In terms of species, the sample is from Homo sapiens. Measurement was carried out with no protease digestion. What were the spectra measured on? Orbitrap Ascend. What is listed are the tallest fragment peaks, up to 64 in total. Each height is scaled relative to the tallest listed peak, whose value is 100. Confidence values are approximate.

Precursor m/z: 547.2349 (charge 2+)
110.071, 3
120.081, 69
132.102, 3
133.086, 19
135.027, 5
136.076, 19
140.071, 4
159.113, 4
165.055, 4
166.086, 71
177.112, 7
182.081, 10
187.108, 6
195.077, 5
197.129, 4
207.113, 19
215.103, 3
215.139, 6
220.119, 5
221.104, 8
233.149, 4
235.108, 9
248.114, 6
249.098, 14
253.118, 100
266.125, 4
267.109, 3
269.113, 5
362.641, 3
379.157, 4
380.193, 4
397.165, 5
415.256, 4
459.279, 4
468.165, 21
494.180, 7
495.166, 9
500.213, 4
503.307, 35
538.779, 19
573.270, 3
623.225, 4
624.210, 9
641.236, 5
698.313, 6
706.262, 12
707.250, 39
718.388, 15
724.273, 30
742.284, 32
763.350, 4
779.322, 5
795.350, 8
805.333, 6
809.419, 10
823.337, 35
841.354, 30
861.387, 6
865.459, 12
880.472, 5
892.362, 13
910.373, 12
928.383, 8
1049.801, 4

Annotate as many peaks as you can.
{"166.086": "y1 +F", "253.118": "y2 +S", "266.125": "b2 +QH", "397.165": "b3 +M", "641.236": "b5 +DE", "742.284": "b6 +T", "841.354": "b7 +V", "928.383": "b8 +S", "235.108": "y2-H2O", "248.114": "b2-H2O", "249.098": "b2-NH3", "379.157": "b3-H2O", "494.180": "b4-H2O", "495.166": "b4-NH3", "623.225": "b5-H2O", "624.210": "b5-NH3", "724.273": "b6-H2O", "362.641": "b6-H2O²⁺", "823.337": "b7-H2O", "910.373": "b8-H2O", "159.113": "int. VS-CO", "187.108": "int. VS", "110.071": "immonium H", "120.081": "immonium F"}

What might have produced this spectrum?
QHMDETVSF
Reliability: firm

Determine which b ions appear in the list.
b2, b3, b5, b6, b7 and b8.

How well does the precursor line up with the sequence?
Error in ppm: +0.6 (calculated m/z 547.2346).

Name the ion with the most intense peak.
Ion: y2. m/z: 253.118. Corresponds to the last 2 residues (SF), charge 1+.

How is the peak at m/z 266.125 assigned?
What appears at m/z 266.125 is b2, namely the first 2 residues (QH), charge 1+.